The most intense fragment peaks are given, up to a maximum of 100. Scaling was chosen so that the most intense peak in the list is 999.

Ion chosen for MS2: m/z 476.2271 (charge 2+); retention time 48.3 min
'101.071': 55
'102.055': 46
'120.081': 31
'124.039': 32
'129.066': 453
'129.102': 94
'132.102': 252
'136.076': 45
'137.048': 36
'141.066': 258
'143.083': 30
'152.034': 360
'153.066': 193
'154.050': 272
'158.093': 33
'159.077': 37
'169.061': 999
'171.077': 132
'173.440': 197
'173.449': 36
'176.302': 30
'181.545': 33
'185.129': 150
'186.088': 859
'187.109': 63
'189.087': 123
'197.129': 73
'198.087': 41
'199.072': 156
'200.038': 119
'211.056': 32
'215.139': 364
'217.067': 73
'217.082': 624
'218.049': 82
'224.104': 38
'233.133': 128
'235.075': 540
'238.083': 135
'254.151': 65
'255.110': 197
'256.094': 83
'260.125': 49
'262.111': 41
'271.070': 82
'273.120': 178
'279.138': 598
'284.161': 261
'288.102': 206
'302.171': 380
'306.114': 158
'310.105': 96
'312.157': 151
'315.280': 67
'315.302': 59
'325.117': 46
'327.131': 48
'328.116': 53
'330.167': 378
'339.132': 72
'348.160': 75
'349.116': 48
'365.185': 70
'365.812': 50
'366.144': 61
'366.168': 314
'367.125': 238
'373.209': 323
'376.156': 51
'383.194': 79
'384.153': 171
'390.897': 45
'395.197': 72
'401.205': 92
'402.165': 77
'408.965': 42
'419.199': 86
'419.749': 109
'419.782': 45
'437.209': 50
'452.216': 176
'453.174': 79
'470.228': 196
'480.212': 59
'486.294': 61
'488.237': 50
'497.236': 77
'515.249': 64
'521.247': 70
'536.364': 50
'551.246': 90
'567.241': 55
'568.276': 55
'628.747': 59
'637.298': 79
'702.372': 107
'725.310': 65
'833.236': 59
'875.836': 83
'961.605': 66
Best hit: GQSEIASM[+15.9949]L
Confidence: 99%
Modified residues: oxidation on M8
Formula: C38H66N10O16S
Precursor error: +1.8 ppm
Cleavages seen: 7 of 8
Source protein: KN motif and ankyrin repeat domain-containing protein 2 (KANK2, Q63ZY3)
Taxon: Homo sapiens
Peak assignments:
mz,ion
169.06,b2-NH3
186.09,b2
279.14,y2
302.17,y3-CH4SO
330.17,int(SEI)
215.14,y2-CH4SO
373.21,y4-CH4SO
366.17,y3
132.10,y1
288.10,int(ASM[+15.9949]-H2O)
255.11,b3-H2O
273.12,b3
384.15,b4-H2O
306.11,int(ASM[+15.9949])
312.16,int(SEI-H2O)
702.37,y7-CH4SO
401.21,int(SEIA)
419.20,y4-H2O
256.09,b3-NH3
497.24,b5-H2O
402.17,b4
348.16,y3-H2O
515.25,b5
486.29,y5-CH4SO
101.07,immonium Q
568.28,b6-H2O
437.21,y4
102.06,immonium E
158.09,a2

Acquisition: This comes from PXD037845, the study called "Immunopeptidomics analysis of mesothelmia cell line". Sampled organism(s): Homo sapiens. Sample preparation did not include digestion with a protease. The mass spectrometer used for acquisition was Orbitrap Fusion.